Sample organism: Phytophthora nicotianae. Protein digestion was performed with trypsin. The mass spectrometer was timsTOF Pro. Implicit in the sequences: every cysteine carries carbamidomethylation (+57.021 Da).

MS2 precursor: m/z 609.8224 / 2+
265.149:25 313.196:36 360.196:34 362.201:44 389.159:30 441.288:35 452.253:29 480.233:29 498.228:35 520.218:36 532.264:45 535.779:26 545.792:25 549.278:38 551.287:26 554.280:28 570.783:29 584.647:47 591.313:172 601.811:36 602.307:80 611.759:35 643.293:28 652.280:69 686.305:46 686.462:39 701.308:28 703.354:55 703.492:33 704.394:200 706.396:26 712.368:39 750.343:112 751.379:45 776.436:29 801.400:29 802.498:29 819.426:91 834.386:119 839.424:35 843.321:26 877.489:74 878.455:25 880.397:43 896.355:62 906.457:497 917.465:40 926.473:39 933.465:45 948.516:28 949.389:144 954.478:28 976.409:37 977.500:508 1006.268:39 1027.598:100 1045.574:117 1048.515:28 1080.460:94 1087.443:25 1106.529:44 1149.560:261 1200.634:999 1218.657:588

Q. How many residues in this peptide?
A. Peptide length = 12 residues.

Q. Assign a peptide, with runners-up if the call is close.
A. QLASDITQSGAK (firm, 99%)

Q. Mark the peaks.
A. y4+ = 362.201, b5-NH3+ = 498.228, y11++ = 545.792, y6+ = 591.313, y7+ = 704.394, y8+ = 819.426, b8-H2O+ = 839.424, y9+ = 906.457, b9-H2O+ = 926.473, y10+ = 977.500

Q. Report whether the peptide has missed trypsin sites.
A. None.

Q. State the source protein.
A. Clusterin-associated protein 1 (AM588_10009549, A0A0W8DMA8), residues 143 to 154; number of other genes with the same peptide: 2.